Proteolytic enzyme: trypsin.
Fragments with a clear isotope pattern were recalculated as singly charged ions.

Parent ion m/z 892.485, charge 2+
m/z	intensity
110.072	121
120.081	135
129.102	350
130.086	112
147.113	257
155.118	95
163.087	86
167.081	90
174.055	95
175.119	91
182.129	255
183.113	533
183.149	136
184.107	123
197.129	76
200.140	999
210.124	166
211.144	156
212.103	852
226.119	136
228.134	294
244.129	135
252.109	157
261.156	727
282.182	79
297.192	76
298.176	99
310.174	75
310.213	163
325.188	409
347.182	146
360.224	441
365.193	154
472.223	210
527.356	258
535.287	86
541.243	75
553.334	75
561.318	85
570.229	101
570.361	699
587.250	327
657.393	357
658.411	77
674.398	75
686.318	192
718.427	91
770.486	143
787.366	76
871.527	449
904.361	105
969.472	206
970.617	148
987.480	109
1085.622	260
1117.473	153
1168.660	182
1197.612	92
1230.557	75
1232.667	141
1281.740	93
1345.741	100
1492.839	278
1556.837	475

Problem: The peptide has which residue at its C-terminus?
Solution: The residue is lysine (K).

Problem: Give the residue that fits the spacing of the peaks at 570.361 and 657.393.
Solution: Between the peaks lies a gap of 87.032, matching serine (S), for which the residue mass is 87.032.

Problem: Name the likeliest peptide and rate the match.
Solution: QVPNLM(ox)DVTLSPIVNK
Certainty: 99%

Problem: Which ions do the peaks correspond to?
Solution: 147.113 y1, 261.156 y2, 360.224 y3, 570.361 y5, 657.393 y6, 871.527 y8, 1085.622 y10, 1232.667 y11, 1345.741 y12, 1556.837 y14, 228.134 b2, 325.188 b3, 129.102 y1-H2O, 130.086 y1-NH3, 244.129 y2-NH3, 553.334 y5-NH3, 1168.660 y11-CH4SO, 1281.740 y12-CH4SO, 1492.839 y14-CH4SO, 210.124 b2-H2O, 535.287 b5-NH3, 200.140 a2, 297.192 a3, 183.149 internal PI-CO, 184.107 internal PN-CO, 197.129 internal VP, 211.144 internal PI, 212.103 internal PN, 298.176 internal LSP, 310.213 internal PIV, 472.223 internal PNLM(ox), 587.250 internal PNLM(ox)D, 686.318 internal PNLM(ox)DV

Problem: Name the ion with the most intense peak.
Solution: m/z 200.140 is due to a2, that is, the first 2 residues (QV), charge 1+, minus CO.

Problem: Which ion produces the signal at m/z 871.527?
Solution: The signal at m/z 871.527 is annotated y8: the last 8 residues (TLSPIVNK), charge 1+.